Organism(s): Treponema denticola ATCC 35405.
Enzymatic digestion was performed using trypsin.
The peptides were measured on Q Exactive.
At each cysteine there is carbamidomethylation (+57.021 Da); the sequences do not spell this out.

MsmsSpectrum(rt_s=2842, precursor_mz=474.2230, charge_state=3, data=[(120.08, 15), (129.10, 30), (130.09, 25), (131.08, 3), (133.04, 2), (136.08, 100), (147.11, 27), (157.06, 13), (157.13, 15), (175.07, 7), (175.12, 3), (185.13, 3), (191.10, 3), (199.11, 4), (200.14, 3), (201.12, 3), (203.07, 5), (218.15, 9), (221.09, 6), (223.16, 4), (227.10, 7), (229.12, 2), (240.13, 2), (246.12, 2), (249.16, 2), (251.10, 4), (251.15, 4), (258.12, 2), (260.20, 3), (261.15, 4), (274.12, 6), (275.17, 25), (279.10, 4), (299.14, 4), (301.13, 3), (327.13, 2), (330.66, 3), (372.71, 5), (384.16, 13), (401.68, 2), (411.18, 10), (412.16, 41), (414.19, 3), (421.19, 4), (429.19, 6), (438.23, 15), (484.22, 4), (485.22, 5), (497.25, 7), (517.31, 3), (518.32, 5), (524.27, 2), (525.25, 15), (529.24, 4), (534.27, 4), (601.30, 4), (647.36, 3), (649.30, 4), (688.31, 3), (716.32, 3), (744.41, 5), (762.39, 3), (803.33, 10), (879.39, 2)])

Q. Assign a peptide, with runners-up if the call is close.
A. QYHLYDYYGAK - very high, 99%

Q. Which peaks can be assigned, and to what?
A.
147.11: y1
218.15: y2
275.17: y3
438.23: y4
601.30: y5
716.32: y6
879.39: y7
429.19: b3
129.10: y1-H2O
130.09: y1-NH3
200.14: y2-H2O
201.12: y2-NH3
274.12: b2-H2O
411.18: b3-H2O
412.16: b3-NH3
524.27: b4-H2O
525.25: b4-NH3
688.31: b5-NH3
803.33: b6-NH3
401.68: b6-H2O++
221.09: int. YG
223.16: int. HL-CO
251.10: int. YD-CO
251.15: int. HL
279.10: int. YD
299.14: int. YY-CO
301.13: int. YH
327.13: int. YY
529.24: int. HLYD
136.08: Imm-Y

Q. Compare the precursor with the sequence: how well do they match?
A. Using the theoretical m/z of 474.2226, one obtains an error of +0.9 ppm.